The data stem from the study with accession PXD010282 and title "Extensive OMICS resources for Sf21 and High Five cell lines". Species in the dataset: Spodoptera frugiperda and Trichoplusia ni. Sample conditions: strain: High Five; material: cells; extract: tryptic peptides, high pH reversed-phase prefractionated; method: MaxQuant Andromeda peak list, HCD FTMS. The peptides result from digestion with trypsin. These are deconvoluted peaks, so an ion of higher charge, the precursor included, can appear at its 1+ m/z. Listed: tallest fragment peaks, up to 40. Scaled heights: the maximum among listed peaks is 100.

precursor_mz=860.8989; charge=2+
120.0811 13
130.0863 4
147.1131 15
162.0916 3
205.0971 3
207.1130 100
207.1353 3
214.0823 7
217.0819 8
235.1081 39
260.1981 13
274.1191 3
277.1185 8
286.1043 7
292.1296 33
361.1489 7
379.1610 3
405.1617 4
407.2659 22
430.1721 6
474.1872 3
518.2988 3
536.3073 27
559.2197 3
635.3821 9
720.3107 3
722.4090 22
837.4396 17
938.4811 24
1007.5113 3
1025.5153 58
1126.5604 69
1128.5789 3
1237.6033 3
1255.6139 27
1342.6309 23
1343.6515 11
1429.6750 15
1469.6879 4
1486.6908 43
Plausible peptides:
1. SFGSSETSTDSVEFIK 99%
Modified residues: none
Elemental formula: C74H113N17O30
Precursor error: -0.4 ppm
Explained intensity: 93%
Observed mass: 1719.783 Da
Residues whose order the peaks leave open: S1-F2
Interpreted peaks:
120.0811 13 imm F
130.0863 4 y1-NH3
147.1131 15 y1
162.0916 3 ?
205.0971 3 int. FG
207.1130 100 a2
207.1353 3 ?
214.0823 7 ?
217.0819 8 int. SE
235.1081 39 b2
260.1981 13 y2
274.1191 3 b3-H2O
277.1185 8 int. EF
286.1043 7 ?
292.1296 33 b3
361.1489 7 b4-H2O
379.1610 3 b4
405.1617 4 int. SSET
407.2659 22 y3
430.1721 6 ?
474.1872 3 ?
518.2988 3 y4-H2O
536.3073 27 y4
559.2197 3 ?
635.3821 9 y5
720.3107 3 ?
722.4090 22 y6
837.4396 17 y7
938.4811 24 y8
1007.5113 3 y9-H2O
1025.5153 58 y9
1126.5604 69 y10
1128.5789 3 ?
1237.6033 3 y11-H2O
1255.6139 27 y11
1342.6309 23 y12
1343.6515 11 ?
1429.6750 15 y13
1469.6879 4 y14-NH3
1486.6908 43 y14